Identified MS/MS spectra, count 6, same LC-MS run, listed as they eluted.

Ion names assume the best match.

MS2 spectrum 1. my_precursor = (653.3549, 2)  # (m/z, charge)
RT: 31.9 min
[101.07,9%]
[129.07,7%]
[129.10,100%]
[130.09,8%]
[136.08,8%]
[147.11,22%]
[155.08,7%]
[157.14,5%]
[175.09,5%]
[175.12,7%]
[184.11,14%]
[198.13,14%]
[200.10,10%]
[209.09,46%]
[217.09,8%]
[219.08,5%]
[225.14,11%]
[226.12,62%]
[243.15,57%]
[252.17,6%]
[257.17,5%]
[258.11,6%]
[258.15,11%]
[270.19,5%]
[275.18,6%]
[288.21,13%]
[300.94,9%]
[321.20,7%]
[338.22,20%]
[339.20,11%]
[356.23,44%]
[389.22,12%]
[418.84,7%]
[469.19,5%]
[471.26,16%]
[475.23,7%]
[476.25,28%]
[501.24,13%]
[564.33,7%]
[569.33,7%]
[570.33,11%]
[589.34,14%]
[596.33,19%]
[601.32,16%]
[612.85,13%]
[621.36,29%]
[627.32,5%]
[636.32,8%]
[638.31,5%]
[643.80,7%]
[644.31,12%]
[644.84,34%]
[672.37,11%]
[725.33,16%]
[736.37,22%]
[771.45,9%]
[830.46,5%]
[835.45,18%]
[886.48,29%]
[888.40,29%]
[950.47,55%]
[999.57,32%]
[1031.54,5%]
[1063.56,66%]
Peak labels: 147.11 [y1], 275.18 [y2], 389.22 [y3], 476.25 [y4], 589.34 [y5], 736.37 [y6], 835.45 [y7], 950.47 [y8], 1063.56 [y9], 596.33 [y10^2], 243.15 [b2], 356.23 [b3], 471.26 [b4], 570.33 [b5], 830.46 [b7], 1031.54 [b9], 129.10 [y1-H2O], 130.09 [y1-NH3], 257.17 [y2-H2O], 258.15 [y2-NH3], 771.45 [y7-CH4SO], 886.48 [y8-CH4SO], 564.33 [y10-CH4SO^2], 225.14 [b2-H2O], 226.12 [b2-NH3], 338.22 [b3-H2O], 339.20 [b3-NH3], 621.36 [p-CH4SO^2], 644.84 [p-NH3^2], 101.07 [immonium Q]
Possible sequences:
#1 NKLDVM[+15.9949]ISNQK | almost certain, 99%
Precursor mass error: +14.9 ppm
Bonds covered: 10 of 10

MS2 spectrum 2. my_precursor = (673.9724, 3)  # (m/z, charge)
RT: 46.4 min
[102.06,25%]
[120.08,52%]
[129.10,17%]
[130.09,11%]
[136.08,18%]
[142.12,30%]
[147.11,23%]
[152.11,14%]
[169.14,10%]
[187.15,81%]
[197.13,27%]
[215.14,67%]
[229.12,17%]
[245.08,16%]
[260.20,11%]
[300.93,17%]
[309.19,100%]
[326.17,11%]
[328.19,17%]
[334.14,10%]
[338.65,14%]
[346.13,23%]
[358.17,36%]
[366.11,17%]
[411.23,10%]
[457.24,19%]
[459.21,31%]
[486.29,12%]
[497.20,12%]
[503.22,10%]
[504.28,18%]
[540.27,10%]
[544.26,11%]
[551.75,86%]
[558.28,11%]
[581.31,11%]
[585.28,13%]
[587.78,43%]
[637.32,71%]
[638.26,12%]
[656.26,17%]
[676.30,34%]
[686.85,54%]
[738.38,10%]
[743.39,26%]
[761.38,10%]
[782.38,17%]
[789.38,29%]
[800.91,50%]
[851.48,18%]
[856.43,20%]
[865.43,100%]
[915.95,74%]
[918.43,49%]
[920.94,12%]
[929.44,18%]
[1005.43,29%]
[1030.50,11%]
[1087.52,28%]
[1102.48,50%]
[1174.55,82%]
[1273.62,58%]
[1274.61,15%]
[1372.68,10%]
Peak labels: 147.11 [y1], 245.08 [b2], 358.17 [b3], 459.21 [b4], 130.09 [y1-NH3], 102.06 [a1], 136.08 [immonium Y]
Possible sequences:
#1 EDLTSLEEAEAYDM[+15.9949]LM[+15.9949]K | highly likely, 90%
Precursor mass error: +12.5 ppm
Bonds covered: 4 of 16

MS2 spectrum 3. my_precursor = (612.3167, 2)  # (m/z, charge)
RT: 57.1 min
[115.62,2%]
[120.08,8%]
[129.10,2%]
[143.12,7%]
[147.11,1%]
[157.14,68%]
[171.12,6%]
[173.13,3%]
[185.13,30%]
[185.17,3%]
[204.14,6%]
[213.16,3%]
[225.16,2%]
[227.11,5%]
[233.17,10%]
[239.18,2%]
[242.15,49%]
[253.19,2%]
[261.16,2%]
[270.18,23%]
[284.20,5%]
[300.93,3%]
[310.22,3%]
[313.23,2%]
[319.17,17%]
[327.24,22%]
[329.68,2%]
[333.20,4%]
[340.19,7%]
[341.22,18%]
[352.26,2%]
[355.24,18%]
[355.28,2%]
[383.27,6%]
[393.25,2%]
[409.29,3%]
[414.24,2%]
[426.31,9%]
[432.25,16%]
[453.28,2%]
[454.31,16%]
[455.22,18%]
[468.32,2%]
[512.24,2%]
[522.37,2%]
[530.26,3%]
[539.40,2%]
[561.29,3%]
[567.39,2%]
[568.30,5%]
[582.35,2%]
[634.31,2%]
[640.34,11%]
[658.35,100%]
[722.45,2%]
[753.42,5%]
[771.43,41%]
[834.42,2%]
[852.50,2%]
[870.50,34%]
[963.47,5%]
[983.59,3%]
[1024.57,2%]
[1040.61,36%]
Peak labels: 147.11 [y1], 333.20 [y2], 634.31 [y4], 834.42 [y6], 963.47 [y7], 261.16 [b2], 129.10 [y1-H2O], 233.17 [a2], 120.08 [immonium F]
Possible sequences:
#1 FIETVWDWK | highly likely, 90%
Precursor mass error: +13.5 ppm
Bonds covered: 5 of 8
Likely interfering peptide: AIGLVIPELNGK, 2+, precursor 612.38. Ions: 185.13 [b2], 204.14 [y2], 242.15 [b3], 355.24 [b4], 454.31 [b5], 567.39 [b6]

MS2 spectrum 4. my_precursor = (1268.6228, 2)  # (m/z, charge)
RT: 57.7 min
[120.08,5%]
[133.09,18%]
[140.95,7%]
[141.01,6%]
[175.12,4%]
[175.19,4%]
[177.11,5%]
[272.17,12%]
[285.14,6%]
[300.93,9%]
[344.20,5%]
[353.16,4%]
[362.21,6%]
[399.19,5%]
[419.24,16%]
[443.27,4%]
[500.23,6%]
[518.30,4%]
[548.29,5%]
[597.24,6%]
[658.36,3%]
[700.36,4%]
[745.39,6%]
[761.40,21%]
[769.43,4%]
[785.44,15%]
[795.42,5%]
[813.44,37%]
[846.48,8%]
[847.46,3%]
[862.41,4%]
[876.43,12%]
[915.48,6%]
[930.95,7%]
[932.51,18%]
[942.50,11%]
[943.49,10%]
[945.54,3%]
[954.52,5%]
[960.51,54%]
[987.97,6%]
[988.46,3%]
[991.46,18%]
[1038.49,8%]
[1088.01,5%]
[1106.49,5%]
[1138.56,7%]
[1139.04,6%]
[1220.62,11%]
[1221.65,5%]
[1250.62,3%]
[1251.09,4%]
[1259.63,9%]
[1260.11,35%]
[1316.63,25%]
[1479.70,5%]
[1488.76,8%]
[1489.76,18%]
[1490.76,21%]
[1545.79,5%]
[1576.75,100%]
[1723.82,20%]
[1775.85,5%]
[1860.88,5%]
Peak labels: 175.12 [y1], 272.17 [y2], 419.24 [y3], 548.29 [y4], 761.40 [y6], 876.43 [y7], 991.46 [y8], 1106.49 [y9], 1316.63 [y11], 1479.70 [y12], 1576.75 [y13], 1723.82 [y14], 862.41 [y14^2], 1860.88 [y15], 930.95 [y15^2], 987.97 [y16^2], 1038.49 [y17^2], 1138.56 [y19^2], 362.21 [b3], 813.44 [b7], 960.51 [b8], 1220.62 [b10], 1545.79 [b13], 1775.85 [b15], 344.20 [b3-H2O], 443.27 [b4-H2O], 658.36 [b6-H2O], 795.42 [b7-H2O], 942.50 [b8-H2O], 943.49 [b8-NH3], 785.44 [a7], 932.51 [a8], 1259.63 [p-H2O^2], 1260.11 [p-NH3^2], 285.14 [int. HF], 353.16 [int. TNH], 399.19 [int. NHF], 500.23 [int. TNHF], 120.08 [immonium F]
Possible sequences:
#1 FLTVTNHFPYPLDDDNVEFPR | almost certain, 99%
Precursor mass error: +9.5 ppm
Bonds covered: 17 of 20

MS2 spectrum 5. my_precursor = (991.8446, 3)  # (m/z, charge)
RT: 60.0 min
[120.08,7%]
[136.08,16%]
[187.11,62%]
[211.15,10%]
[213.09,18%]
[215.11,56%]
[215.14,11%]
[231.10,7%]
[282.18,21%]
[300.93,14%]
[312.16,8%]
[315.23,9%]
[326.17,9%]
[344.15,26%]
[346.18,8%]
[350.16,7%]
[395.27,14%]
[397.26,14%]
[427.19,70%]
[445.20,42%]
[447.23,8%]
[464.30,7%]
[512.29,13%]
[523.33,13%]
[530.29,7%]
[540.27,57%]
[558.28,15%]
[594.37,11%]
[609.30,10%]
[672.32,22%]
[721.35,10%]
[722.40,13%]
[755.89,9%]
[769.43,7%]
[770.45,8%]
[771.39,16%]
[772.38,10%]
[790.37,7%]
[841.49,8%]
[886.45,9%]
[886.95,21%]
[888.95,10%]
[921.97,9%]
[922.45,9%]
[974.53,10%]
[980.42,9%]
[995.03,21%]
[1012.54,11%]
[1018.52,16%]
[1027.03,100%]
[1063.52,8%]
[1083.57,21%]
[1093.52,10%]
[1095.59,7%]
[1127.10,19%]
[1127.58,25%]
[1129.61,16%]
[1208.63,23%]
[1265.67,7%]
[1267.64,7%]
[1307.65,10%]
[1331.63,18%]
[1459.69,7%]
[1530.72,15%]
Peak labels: 397.26 [y3], 512.29 [y4], 672.32 [y5], 771.39 [y6], 1012.54 [y8], 1127.58 [y9], 1331.63 [y11], 1459.69 [y12], 1530.72 [y13], 921.97 [y16^2], 1027.03 [y18^2], 1083.57 [y19^2], 1127.10 [y20^2], 1208.63 [y21^2], 215.11 [b2], 344.15 [b3], 445.20 [b4], 558.28 [b5], 721.35 [b6], 1018.52 [b9], 995.03 [y18-CH4SO^2], 427.19 [b4-H2O], 540.27 [b5-H2O], 790.37 [b7-H2O], 187.11 [a2], 530.29 [a5], 211.15 [int. IP], 213.09 [int. ET-H2O], 215.14 [int. TL], 231.10 [int. ET], 282.18 [int. PLA], 395.27 [int. IPLA], 523.33 [int. PLALQ], 594.37 [int. PLALQA], 136.08 [immonium Y]
Possible sequences:
#1 DVETLYSIPLALQAQGM[+15.9949]DQIVC[+57.0215]DHLK | almost certain, 99%
Precursor mass error: +16.7 ppm
Bonds covered: 18 of 25

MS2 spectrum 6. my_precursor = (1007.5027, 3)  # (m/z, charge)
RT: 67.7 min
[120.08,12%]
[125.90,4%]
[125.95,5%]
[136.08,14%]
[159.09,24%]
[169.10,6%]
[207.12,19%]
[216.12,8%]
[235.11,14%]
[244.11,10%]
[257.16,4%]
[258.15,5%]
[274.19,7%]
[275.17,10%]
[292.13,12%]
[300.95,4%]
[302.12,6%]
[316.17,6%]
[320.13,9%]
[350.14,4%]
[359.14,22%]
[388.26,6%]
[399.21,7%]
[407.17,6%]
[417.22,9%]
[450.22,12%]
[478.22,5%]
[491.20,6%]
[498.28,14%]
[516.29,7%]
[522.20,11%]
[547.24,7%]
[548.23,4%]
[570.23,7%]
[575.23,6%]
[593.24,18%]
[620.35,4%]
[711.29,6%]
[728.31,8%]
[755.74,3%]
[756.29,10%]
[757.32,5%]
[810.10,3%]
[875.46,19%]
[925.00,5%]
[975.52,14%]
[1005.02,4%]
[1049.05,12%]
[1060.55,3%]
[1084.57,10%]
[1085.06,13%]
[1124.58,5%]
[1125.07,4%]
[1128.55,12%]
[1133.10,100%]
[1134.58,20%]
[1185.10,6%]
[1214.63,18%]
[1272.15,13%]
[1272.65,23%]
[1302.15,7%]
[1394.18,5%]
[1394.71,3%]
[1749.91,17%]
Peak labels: 275.17 [y2], 388.26 [y3], 620.35 [y5], 1749.91 [y15], 875.46 [y15^2], 925.00 [y16^2], 975.52 [y17^2], 1049.05 [y18^2], 1084.57 [y19^2], 1133.10 [y20^2], 1214.63 [y21^2], 1272.15 [y22^2], 235.11 [b2], 292.13 [b3], 478.22 [b4], 593.24 [b5], 257.16 [y2-H2O], 258.15 [y2-NH3], 1124.58 [y20-NH3^2], 575.23 [b5-H2O], 207.12 [a2], 450.22 [a4], 169.10 [int. PA], 216.12 [int. GW-CO], 244.11 [int. GW], 302.12 [int. WD], 316.17 [int. PAF], 359.14 [int. GWD], 417.22 [int. PAFT], 516.29 [int. PAFTV], 522.20 [int. YGWD], 120.08 [immonium F], 136.08 [immonium Y], 159.09 [immonium W], 1272.65 [y22^2 M+1]
Possible sequences:
#1 AYGWDYPAFTVPTAVAERFEETMIQK | almost certain, 99%
Precursor mass error: +14.5 ppm
Bonds covered: 13 of 25

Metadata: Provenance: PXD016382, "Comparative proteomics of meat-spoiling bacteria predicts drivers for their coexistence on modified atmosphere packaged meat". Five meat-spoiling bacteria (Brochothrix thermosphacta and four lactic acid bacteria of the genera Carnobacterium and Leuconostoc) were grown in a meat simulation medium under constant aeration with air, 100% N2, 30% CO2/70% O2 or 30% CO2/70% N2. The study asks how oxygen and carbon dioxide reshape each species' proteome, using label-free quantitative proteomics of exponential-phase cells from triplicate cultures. Recorded for this sample: material: bacterial cells; medium: meat simulation medium; time: exponential growth phase. Protease: trypsin. Setup: Q Exactive HF-X, HCD.